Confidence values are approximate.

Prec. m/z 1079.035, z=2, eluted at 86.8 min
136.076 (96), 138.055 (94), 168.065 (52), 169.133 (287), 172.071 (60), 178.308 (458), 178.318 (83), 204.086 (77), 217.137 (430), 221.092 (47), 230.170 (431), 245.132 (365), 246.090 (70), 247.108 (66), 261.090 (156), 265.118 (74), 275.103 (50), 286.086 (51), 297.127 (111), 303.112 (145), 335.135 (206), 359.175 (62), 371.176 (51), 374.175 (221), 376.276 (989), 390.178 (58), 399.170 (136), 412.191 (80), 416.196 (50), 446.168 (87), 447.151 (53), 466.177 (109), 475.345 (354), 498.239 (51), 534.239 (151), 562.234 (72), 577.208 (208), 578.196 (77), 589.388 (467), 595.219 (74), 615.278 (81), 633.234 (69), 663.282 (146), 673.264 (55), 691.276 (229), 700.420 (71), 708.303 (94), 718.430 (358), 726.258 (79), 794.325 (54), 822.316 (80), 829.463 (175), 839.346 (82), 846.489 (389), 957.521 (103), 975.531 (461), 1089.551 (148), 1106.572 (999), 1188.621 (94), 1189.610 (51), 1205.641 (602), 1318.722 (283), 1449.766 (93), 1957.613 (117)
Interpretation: LMEYGNMLVMEQENVK[TMT6plex] - high, 99%
Modifications: a TMT 6/10/11-plex tag on K16; Calculated monoisotopic mass: 2156.0519 Da; Matched intensity: 73%; Bond coverage: 12 of 15; Observed mass: 2156.055 Da
Interpreted peaks:
136.076 96 Y immonium
138.055 94 unassigned
168.065 52 unassigned
169.133 287 unassigned
172.071 60 internal GN
178.308 458 unassigned
178.318 83 unassigned
204.086 77 unassigned
217.137 430 a2
221.092 47 internal YG
230.170 431 cleaved tag
245.132 365 b2
246.090 70 internal NM
247.108 66 unassigned
261.090 156 internal ME
265.118 74 unassigned
275.103 50 unassigned
286.086 51 unassigned
297.127 111 unassigned
303.112 145 internal GNM
335.135 206 internal YGN
359.175 62 internal NML
371.176 51 unassigned
374.175 221 b3
376.276 989 y1
390.178 58 unassigned
399.170 136 unassigned
412.191 80 unassigned
416.196 50 internal GNML
446.168 87 unassigned
447.151 53 unassigned
466.177 109 internal YGNM
475.345 354 y2
498.239 51 unassigned
534.239 151 unassigned
562.234 72 unassigned
577.208 208 unassigned
578.196 77 unassigned
589.388 467 y3
595.219 74 unassigned
615.278 81 unassigned
633.234 69 unassigned
663.282 146 unassigned
673.264 55 unassigned
691.276 229 b6-NH3
700.420 71 y4-H2O
708.303 94 b6
718.430 358 y4
726.258 79 unassigned
794.325 54 unassigned
822.316 80 b7-NH3
829.463 175 y5-NH3
839.346 82 b7
846.489 389 y5
957.521 103 y6-H2O
975.531 461 y6
1089.551 148 y7-NH3
1106.572 999 y7
1188.621 94 y8-NH3
1189.610 51 unassigned
1205.641 602 y8
1318.722 283 y9
1449.766 93 y10
1957.613 117 unassigned

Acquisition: This one is from Arabidopsis thaliana. Recorded for this sample: strain: Col-4; material: seedlings; genotype: wild type; medium: half-strength Murashige and Skoog, 1% sucrose, agar; fraction: 5. The protease here was trypsin. Recorded with HCD fragmentation (instrument: Orbitrap Fusion Lumos).